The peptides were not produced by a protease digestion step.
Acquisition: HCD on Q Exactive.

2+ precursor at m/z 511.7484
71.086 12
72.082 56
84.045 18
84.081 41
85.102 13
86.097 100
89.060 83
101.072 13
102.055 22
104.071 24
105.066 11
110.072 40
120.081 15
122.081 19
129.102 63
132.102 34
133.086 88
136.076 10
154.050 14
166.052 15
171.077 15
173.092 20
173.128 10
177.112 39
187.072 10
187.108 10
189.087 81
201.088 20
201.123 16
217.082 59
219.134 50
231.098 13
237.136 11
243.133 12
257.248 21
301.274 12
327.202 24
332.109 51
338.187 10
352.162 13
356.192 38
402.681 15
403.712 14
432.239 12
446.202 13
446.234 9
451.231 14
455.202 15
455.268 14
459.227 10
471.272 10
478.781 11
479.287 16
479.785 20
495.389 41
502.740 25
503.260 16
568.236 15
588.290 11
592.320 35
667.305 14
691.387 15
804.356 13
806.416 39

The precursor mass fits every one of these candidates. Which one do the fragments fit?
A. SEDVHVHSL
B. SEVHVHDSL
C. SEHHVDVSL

A fits best. Ion matches (b and y): 14 for A, 8 for B and 8 for C.

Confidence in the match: near certain
Peak assignments: 86.097: Imm-L/I, 189.087: a2, 217.082: b2, 72.082: Imm-V, 332.109: b3, 219.134: y2, 110.072: Imm-H, 806.416: y7, 356.192: y3, 592.320: y5, 132.102: y1, 502.740: p-18^2, 102.055: Imm-E, 84.045: Imm-E-18, 201.123: y2-18, 691.387: y6, 402.681: b7^2, 568.236: b5, 403.712: y7^2, 667.305: b6, 451.231: int(DVHV), 804.356: b7, 446.202: b8^2, 352.162: int(DVH), 237.136: int(VH), 459.227: y8-18^2